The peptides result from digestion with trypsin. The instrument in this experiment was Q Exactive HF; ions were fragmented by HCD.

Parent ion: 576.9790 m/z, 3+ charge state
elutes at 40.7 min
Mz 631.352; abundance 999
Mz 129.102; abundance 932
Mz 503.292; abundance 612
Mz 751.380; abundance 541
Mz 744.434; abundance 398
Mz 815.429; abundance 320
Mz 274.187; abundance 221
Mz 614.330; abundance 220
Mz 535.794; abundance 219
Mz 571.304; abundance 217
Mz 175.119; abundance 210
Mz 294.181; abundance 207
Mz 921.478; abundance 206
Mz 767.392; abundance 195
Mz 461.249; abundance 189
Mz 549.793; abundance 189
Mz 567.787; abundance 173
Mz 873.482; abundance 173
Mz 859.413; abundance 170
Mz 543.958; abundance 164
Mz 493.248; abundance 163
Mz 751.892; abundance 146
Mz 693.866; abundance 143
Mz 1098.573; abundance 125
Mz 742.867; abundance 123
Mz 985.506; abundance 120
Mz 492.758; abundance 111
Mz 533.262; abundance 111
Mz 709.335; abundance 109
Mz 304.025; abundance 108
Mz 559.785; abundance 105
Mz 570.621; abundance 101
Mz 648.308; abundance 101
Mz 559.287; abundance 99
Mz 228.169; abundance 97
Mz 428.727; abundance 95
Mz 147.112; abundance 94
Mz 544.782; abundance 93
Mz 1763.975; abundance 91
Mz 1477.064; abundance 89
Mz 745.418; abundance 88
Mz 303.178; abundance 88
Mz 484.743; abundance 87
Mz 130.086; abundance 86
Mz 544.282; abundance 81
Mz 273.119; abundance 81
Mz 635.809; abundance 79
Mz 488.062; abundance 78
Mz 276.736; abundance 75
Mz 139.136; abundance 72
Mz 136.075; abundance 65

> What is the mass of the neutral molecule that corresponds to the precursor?
The value is 1727.915 Da, the product of (m/z − 1.00728) and 3.

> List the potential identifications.
VKDKQEQELQSIQR, very strong

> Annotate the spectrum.
175.119 is y1+; 228.169 is b2+; 303.178 is y2+; 428.727 is b7++; 484.743 is b8-NH3++; 492.758 is y8-NH3++; 493.248 is b8++; 503.292 is y4+; 543.958 is y13+++; 549.793 is b9++; 571.304 is precursor-NH3+++; 614.330 is y5-NH3+; 631.352 is y5+; 693.866 is y11++; 742.867 is y12-NH3++; 744.434 is y6+; 751.380 is y12++; 815.429 is y13++; 873.482 is y7+; 985.506 is b8+; 1098.573 is b9+